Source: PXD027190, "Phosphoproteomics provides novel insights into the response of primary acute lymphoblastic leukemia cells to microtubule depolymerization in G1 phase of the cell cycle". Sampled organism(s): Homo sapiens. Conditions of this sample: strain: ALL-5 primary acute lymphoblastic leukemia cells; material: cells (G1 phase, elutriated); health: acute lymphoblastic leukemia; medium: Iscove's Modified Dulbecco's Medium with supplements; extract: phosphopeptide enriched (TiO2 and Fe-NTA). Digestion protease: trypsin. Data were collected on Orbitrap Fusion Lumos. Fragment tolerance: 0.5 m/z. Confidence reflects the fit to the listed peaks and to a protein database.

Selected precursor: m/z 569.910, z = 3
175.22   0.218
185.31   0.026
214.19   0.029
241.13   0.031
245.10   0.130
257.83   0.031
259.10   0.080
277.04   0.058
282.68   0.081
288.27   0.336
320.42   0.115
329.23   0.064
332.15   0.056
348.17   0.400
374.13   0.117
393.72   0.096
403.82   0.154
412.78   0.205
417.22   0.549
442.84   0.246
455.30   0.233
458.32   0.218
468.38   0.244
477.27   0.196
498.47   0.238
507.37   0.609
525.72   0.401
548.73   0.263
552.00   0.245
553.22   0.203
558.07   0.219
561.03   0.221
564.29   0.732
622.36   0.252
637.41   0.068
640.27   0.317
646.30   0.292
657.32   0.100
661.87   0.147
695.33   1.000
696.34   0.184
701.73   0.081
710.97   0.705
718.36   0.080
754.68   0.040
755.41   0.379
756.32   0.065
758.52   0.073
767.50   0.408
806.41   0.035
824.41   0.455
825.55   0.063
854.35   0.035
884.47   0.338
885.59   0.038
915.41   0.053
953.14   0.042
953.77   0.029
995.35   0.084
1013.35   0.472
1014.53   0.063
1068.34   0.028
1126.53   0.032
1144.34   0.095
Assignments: y1 at 175.22, y4^2 at 282.68, y2 at 288.27, b5-H3PO4^2 at 329.23, y5^2 at 348.17, b6-H3PO4^2 at 393.72, y6-H2O^2 at 403.82, y6^2 at 412.78, y3 at 417.22, b6^2 at 442.84, b3-H3PO4 at 455.30, b7-H3PO4^2 at 458.32, y7-H2O^2 at 468.38, y7^2 at 477.27, b7-H2O^2 at 498.47, b7^2 at 507.37, y4 at 564.29, b4-H2O at 622.36, b9-H2O^2 at 637.41, b4 at 640.27, b9^2 at 646.30, b5-H3PO4 at 657.32, b10-H3PO4^2 at 661.87, y5 at 695.33, y5+i at 696.34, b10-H2O^2 at 701.73, b10^2 at 710.97, b11-H3PO4^2 at 718.36, b5 at 755.41, b5+i at 756.32, b11-H2O^2 at 758.52, b11^2 at 767.50, y6-H2O at 806.41, y6 at 824.41, y6+i at 825.55, b6 at 884.47, b6+i at 885.59, b7-H3PO4 at 915.41, b7 at 1013.35, b7+i at 1014.53, y8 at 1068.34, b8-H2O at 1126.53, b8 at 1144.34
Peptide matches:
#1 [TMT6plex]-GS[Phospho]VSDEEMM[Oxidation]ELR, 0.95
PTMs: a TMT 6/10/11-plex tag on the N-terminus, phosphorylation on S2 and oxidation on M9
Chemical formula: C62[13C]4H112N16[15N]O29PS2
Bond coverage: 8 of 11
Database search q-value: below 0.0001
Protein: Plastin-2 (LCP1, P13796)
Location: 4-15
Residues whose order the peaks leave open: G1-S4